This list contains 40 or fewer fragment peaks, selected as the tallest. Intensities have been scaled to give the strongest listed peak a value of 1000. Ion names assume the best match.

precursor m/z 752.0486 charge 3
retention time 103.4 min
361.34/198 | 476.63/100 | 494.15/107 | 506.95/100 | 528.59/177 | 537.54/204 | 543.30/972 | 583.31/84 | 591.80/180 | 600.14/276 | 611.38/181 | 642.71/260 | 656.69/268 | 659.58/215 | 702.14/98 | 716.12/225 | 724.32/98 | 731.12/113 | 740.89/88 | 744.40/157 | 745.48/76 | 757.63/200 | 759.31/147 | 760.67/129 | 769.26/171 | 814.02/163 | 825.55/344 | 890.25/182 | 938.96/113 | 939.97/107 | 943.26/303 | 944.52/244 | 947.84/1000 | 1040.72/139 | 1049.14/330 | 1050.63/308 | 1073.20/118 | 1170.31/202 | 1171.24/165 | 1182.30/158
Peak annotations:
| m/z | ion |
|---|---|
| 943.26 | y8 |
| 528.59 | y9^2 |
| 1170.31 | y10 |
| 600.14 | b8^2 |
| 656.69 | b9^2 |
| 769.26 | b11^2 |
| 825.55 | b12^2 |
| 890.25 | b13^2 |
| 947.84 | b14^2 |
| 1040.72 | b16^2 |
| 1171.24 | y10+i |
Possible sequences:
- (+229.16)-FSGYREDNIPQLEDVSR: 99%
Elemental formula: C95[13C]4H153N26[15N]O33
Precursor mass error: +0.5 ppm
Explained intensity: 37%
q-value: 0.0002
Protein: Tyrosine 3-monooxygenase (TH, P07101)
Location: 292-308

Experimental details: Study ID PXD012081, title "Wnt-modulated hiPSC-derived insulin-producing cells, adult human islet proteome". This sample is of Homo sapiens origin. Digest: trypsin. Recorded with CID fragmentation (instrument: Orbitrap Fusion). Fragment m/z values are accurate only to about 0.5.